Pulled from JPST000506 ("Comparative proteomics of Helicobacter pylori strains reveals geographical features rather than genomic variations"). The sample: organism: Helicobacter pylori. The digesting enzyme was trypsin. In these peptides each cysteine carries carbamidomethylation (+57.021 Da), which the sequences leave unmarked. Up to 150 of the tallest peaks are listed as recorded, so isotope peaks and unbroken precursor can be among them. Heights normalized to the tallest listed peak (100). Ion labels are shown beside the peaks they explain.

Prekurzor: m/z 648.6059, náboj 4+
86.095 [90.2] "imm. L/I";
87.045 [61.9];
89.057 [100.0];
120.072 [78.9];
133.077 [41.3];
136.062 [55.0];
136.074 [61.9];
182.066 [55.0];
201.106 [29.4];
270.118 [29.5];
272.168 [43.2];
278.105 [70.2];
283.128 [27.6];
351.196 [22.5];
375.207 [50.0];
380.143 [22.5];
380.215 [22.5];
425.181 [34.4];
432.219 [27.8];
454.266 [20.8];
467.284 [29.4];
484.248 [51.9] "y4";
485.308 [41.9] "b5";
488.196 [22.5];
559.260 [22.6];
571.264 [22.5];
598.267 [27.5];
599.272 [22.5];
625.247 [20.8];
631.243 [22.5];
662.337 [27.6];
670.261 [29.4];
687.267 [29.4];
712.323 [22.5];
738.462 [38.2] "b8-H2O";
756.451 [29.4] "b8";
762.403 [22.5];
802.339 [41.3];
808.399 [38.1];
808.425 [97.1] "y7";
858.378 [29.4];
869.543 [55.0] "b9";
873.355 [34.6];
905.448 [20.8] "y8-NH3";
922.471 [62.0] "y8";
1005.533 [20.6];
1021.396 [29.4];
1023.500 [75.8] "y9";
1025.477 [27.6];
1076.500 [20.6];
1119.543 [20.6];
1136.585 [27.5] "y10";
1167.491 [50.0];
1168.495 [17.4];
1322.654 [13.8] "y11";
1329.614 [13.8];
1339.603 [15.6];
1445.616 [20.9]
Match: KGSVILGTLLSSLWLTNPLNAHEK
Conf.: 90%
Alternatives: nothing close
Modifications: none | Elemental formula: C118H195N31O34 | Calculated monoisotopic mass: 2590.4483 Da | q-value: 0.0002 | Neutral mass: 2590.394 Da | Residues the ladder does not order: K1-I5, L6-T8, L10-L13, P18-N20, A21-K24